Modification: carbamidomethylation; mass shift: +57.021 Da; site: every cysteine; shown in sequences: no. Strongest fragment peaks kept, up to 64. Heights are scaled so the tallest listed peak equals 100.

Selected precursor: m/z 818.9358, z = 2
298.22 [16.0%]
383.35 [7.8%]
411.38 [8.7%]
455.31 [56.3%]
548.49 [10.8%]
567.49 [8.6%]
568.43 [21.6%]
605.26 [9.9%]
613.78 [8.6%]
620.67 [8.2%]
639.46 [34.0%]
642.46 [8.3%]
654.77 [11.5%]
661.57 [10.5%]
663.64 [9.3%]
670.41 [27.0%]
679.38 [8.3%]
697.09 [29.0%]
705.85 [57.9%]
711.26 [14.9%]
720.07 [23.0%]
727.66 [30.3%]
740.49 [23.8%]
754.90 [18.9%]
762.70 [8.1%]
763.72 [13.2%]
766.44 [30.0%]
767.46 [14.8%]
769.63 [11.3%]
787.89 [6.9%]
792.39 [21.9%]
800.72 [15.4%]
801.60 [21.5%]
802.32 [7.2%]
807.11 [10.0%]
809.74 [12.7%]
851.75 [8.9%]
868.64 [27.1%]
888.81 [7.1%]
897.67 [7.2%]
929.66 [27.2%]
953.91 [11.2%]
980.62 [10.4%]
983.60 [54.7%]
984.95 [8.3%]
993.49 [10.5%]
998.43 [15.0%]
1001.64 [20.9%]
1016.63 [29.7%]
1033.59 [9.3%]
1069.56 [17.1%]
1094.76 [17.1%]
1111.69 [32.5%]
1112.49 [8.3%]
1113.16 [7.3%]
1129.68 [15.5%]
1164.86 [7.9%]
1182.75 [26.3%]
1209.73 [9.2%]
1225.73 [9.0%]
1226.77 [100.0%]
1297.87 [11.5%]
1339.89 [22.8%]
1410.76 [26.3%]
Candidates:
  LIAIDQDQTAIDNAK[+8.0142] (50%)
  LLAIDQDQTAIDNAK[+8.0142] (50%)
The sequence fits with Ile and with Leu.
Ions assigned, taking the likeliest candidate:
* 455.31 = y4
* 568.43 = y5
* 639.46 = y6
* 740.49 = y7
* 868.64 = y8
* 983.60 = y9
* 1111.69 = y10
* 1226.77 = y11
* 1339.89 = y12
* 670.41 = y12^2+
* 1410.76 = y13
* 705.85 = y13^2+
* 762.70 = y14^2+
* 298.22 = b3
* 411.38 = b4
* 769.63 = b7
* 897.67 = b8
* 1069.56 = b10
* 1182.75 = b11
* 1297.87 = b12
* 980.62 = b9-H2O
* 1164.86 = b11-H2O
* 383.35 = a4
* 1112.49 = y10 iso1

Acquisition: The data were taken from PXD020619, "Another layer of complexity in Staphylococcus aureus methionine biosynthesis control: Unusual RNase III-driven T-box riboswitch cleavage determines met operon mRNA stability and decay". Sample origin: Staphylococcus aureus subsp. aureus str. Newman. The protein sample was treated with trypsin for digestion. These are CID spectra. Fragment tolerance: 0.5 m/z.